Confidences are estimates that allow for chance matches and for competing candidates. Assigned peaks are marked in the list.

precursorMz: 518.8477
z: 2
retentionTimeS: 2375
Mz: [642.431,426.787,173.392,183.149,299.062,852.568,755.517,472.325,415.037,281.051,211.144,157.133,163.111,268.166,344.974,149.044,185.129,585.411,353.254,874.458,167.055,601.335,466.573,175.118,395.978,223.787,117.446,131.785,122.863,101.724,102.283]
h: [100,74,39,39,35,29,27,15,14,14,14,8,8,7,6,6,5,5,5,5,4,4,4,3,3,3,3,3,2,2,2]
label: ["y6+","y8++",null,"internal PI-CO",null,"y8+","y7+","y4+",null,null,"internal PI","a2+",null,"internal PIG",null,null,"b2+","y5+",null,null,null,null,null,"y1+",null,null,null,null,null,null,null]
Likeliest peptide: LAPIGIAILR
Probability correct: 99%
Alternative assignments: none
Mods: none | Formula: C49H89N13O11 | Mass error: +0.4 ppm | Bond coverage: 6 of 9 | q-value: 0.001 | Source protein: Isoprenylcysteine carboxyl methyltransferase (ICMT) family protein (FEAC_13470, A0A0D8FU98) | Position in protein: 121-130 | Protein's organism: Ferrimicrobium acidiphilum | Specificity: one end was not made by the enzyme | Residues whose order the peaks leave open: L1-A2, A7-L9

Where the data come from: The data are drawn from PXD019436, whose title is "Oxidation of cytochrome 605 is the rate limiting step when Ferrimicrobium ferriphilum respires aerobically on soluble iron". Sampled organism(s): Ferrimicrobium acidiphilum DSM 19497. The sample: run type: fraction series; strain: DSM 19497; material: cells; fraction: basic reverse phase fraction 04. Proteins were digested with trypsin. The measurements used Orbitrap Fusion as the mass spectrometer and HCD for fragmentation.